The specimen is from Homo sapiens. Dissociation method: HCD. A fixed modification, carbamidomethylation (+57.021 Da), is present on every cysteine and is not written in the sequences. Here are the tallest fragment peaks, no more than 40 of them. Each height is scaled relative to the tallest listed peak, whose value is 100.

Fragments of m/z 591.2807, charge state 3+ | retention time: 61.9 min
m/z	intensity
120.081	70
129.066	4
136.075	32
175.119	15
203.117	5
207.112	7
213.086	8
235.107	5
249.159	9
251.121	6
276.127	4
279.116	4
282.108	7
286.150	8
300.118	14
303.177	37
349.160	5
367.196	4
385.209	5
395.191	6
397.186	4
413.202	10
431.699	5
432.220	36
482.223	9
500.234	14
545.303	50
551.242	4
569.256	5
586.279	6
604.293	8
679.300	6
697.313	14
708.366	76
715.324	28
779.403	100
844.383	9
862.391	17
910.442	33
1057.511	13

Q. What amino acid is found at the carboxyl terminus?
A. R, arginine.

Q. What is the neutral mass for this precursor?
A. From (m/z − 1.00728) × 3 we get 1770.820 Da.

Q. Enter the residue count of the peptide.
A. A total of 15 residues.

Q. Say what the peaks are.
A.
120.081  imm F
136.075  imm Y
175.119  y1
207.112  AY-CO internal
213.086  b2
235.107  AY internal
251.121  FM-CO internal
279.116  FM internal
282.108  b3-H2O
286.150  y2-NH3
300.118  b3
303.177  y2
385.209  a4
395.191  b4-H2O
413.202  b4
432.220  y3
482.223  b5-H2O
500.234  b5
545.303  y4
569.256  b6-H2O
697.313  b7-H2O
708.366  y5
715.324  b7
779.403  y6
844.383  b8-H2O
862.391  b8
910.442  y7
1057.511  y8

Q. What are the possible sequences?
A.
#1 PDSLSSQFMAYIEQR (99%)

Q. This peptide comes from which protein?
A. DISP complex protein LRCH3 (LRCH3, Q96II8), residues 398 to 412.

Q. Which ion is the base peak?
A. The ion observed at m/z 779.403 is y6. It represents the last 6 residues (AYIEQR), charge 1+.

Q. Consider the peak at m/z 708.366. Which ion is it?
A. At m/z 708.366 the ion is y5, which denotes the last 5 residues (YIEQR), charge 1+.